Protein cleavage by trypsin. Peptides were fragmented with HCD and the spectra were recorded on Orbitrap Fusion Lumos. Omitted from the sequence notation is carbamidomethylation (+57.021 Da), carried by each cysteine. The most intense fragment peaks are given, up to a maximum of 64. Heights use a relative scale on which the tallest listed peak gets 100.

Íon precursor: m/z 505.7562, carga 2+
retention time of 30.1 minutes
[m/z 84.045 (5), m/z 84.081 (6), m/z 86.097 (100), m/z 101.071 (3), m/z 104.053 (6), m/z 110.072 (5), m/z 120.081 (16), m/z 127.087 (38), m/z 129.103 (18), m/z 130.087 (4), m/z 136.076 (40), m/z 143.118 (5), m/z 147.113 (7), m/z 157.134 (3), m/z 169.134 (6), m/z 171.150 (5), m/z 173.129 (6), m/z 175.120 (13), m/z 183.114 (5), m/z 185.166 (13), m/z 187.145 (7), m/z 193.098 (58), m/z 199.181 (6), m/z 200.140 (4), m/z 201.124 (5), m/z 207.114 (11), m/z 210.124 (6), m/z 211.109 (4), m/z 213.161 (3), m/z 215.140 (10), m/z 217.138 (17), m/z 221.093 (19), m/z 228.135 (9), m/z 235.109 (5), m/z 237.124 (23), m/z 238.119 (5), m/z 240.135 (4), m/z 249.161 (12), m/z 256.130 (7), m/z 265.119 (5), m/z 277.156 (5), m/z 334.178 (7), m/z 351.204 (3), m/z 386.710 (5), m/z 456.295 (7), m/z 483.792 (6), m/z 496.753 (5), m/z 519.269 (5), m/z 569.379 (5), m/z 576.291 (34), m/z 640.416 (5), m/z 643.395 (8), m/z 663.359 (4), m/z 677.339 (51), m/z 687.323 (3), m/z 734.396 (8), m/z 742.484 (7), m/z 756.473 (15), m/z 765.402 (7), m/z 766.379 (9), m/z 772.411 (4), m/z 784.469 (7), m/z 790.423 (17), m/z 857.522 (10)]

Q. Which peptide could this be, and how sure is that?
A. GYLTGSAWR (99%)

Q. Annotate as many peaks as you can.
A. 86.10 is immonium L/I | 136.08 is immonium Y | 175.12 is y1 | 187.15 is internal-LT-CO | 193.10 is a2 | 215.14 is internal-LT | 221.09 is b2 | 249.16 is internal-YL-CO | 277.16 is internal-YL | 334.18 is b3 | 386.71 is y7-H2O++ | 496.75 is prec-H2O++ | 519.27 is y4 | 576.29 is y5 | 677.34 is y6 | 772.41 is y7-H2O | 790.42 is y7

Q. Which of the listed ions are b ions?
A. b2 and b3.